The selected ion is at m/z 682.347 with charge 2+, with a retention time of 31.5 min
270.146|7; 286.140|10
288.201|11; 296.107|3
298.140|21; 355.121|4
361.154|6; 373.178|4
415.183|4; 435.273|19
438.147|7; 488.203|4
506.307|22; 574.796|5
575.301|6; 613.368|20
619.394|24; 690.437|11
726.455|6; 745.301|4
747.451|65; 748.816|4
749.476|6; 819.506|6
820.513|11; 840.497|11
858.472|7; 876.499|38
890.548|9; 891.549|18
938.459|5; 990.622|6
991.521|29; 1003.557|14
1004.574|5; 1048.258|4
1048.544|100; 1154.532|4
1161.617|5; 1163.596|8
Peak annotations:
- y_2, 288.201
- y_3, 435.273
- y_4, 506.307
- y_5, 619.394
- y_6, 690.437
- y_7, 747.451
- y_8, 876.499
- y_9, 991.521
- y_10, 1048.544
- y_11, 1161.617
- b_4, 373.178
- b_5, 488.203
- b_8, 745.301
- y_8-H2O, 858.472
- b_3-H2O, 298.140
- internal LGD, 286.140
- internal LGDE, 415.183
Candidate peptides:
  DSLGDEGALAFIR: very strong
Molecular formula: C59H94N16O21
Calculated monoisotopic mass: 1362.6779 Da
Matched intensity: 68%
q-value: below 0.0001
From protein: Long-chain-fatty-acid CoA ligase (MXAN_1528, Q1DC43)
Residues: 77-89
Organism: Myxococcus xanthus
Precursor neutral mass: 1362.679 Da

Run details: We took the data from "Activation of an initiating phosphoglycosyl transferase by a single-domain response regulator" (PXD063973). Species of origin: Myxococcus xanthus DK 1622. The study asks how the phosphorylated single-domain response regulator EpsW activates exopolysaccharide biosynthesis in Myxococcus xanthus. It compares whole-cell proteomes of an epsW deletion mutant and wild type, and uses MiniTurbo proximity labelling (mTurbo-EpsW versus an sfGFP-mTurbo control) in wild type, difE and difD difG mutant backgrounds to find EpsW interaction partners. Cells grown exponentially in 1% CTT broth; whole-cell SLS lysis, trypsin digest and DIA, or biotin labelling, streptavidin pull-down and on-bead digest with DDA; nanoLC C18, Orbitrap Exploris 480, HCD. Recorded for this sample: strain: DK1622 background; material: cells. Enzymatic digestion was performed using trypsin. Note that the data were acquired on Orbitrap Exploris 480 with HCD fragmentation.